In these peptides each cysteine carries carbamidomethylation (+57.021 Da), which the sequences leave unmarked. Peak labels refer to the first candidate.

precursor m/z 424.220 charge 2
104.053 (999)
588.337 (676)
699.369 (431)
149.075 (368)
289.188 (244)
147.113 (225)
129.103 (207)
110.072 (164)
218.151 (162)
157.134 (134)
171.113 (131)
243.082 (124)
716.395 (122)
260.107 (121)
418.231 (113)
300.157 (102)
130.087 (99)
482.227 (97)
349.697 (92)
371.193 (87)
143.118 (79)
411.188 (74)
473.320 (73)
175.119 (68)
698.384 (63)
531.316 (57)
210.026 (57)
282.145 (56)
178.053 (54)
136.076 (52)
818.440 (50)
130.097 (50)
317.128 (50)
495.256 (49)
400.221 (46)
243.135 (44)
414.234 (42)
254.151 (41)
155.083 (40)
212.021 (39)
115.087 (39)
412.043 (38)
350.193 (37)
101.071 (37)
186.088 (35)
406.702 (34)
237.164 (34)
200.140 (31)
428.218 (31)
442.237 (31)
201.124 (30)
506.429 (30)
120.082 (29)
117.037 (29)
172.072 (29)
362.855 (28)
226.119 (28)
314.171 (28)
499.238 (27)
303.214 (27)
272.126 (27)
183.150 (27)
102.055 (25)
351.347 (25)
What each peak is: y1+ +K = 147.113; y2+ +A = 218.151; y3+ +A = 289.188; y4+ +E = 418.231; y5+ +L = 531.316; y6+ +G = 588.337; y7+ +Q = 716.395; b2+ +MQ = 260.107; b3+ +G = 317.128; y1-H2O+ = 129.103; y1-NH3+ = 130.087; y2-H2O+ = 200.140; y2-NH3+ = 201.124; y4-H2O+ = 400.221; y7-H2O+ = 698.384; y7-NH3+ = 699.369; y7-H2O++ = 349.697; b2-NH3+ = 243.082; int GL-CO = 143.118; int GL = 171.113; int QG = 186.088; int LE = 243.135; int EAA = 272.126; int GLE-H2O = 282.145; int GLE = 300.157; int LEA = 314.171; int GLEA = 371.193; int QGLE = 428.218; imm(Q) = 101.071; imm(E) = 102.055; imm(M) = 104.053
Peptide call: MQGLEAAK (99%)
Mods: none | Chemical formula: C35H62N10O12S | Theoretical neutral mass: 846.4269 Da | Matched intensity: 70% | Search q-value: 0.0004 | Precursor neutral mass: 846.425 Da | Residues the ladder does not order: none

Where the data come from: Digestion: trypsin. Mass spectrometer: Q Exactive. Fragmentation method: HCD.